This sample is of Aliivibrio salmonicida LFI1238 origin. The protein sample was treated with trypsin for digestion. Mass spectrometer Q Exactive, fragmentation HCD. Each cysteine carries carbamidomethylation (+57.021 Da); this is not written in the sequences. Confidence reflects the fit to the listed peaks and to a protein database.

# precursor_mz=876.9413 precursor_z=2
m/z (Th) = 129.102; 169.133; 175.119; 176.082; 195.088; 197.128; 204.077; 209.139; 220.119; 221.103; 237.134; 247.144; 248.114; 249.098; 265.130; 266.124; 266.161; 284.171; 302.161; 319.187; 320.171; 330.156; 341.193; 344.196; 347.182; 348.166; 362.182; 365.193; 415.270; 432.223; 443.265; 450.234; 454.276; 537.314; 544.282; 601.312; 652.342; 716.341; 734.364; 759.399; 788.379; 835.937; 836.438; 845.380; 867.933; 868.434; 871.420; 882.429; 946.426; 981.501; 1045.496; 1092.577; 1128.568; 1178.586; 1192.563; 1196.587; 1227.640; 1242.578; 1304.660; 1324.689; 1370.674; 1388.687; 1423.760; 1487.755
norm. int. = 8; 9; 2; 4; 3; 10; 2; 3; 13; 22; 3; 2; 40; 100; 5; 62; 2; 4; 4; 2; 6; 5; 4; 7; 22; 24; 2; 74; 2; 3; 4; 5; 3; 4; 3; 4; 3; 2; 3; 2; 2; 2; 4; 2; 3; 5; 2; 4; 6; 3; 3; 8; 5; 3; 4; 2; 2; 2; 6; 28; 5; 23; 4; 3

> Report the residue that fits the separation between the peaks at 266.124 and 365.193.
The difference is 99.069, which corresponds to valine (V), residue mass 99.068.

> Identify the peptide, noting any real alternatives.
QHVPVFVTEDM(+15.99)IGHK - 99%

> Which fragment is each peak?
129.102 -> y1-H2O, 169.133 -> int. VP-CO, 195.088 -> int. GH, 197.128 -> int. VP, 209.139 -> int. HV-CO, 237.134 -> int. HV, 247.144 -> int. VF, 248.114 -> b2-H2O, 249.098 -> b2-NH3, 266.124 -> b2, 266.161 -> y2-H2O, 284.171 -> y2, 341.193 -> y3, 344.196 -> int. PVF, 347.182 -> b3-H2O, 348.166 -> b3-NH3, 365.193 -> b3, 443.265 -> int. VPVF, 454.276 -> y4, 537.314 -> y5-CH4SO, 544.282 -> b5-NH3, 601.312 -> y5, 652.342 -> y6-CH4SO, 716.341 -> y6, 845.380 -> y7, 867.933 -> p-H2O++, 868.434 -> p-NH3++, 882.429 -> y8-CH4SO, 946.426 -> y8, 981.501 -> y9-CH4SO, 1045.496 -> y9, 1128.568 -> y10-CH4SO, 1192.563 -> y10, 1227.640 -> y11-CH4SO, 1324.689 -> y12-CH4SO, 1370.674 -> y12-H2O, 1388.687 -> y12, 1423.760 -> y13-CH4SO, 1487.755 -> y13

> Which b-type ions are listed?
b2 and b3.

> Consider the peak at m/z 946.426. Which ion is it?
The identity of the m/z 946.426 peak is y8: the last 8 residues (TEDMIGHK), charge 1+.